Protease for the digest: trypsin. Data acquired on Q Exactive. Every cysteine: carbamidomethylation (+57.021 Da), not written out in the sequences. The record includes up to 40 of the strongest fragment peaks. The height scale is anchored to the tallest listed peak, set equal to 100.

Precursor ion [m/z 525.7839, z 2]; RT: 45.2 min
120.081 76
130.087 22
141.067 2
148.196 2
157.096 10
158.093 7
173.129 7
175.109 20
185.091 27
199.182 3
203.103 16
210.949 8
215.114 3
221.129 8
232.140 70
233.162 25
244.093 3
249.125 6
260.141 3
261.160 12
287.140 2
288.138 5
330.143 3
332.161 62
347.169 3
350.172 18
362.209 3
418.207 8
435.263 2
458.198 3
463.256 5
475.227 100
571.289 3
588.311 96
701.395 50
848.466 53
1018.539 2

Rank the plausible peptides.
TTFLIGADGR (99%)

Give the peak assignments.
* 475.227 = y5
* 588.311 = y6
* 120.081 = F immonium
* 232.140 = y2
* 332.161 = b3-18
* 848.466 = y8
* 701.395 = y7
* 185.091 = b2-18
* 175.109 = a2
* 350.172 = b3
* 203.103 = b2
* 261.160 = int FL
* 221.129 = int TF-28
* 418.207 = y4
* 158.093 = y1-17
* 249.125 = int TF
* 463.256 = b4
* 458.198 = y5-17
* 215.114 = y2-17
* 362.209 = int TFL
* 347.169 = y3
* 330.143 = y3-17
* 244.093 = int GAD
* 571.289 = y6-17
* 435.263 = a4

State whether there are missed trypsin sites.
None present.

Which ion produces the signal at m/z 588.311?
m/z 588.311 is y6: the last 6 residues (IGADGR), charge 1+.

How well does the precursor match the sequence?
Since the calculated m/z is 525.7826, the error works out to +2.6 ppm.

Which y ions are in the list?
y2, y3, y4, y5, y6, y7 and y8.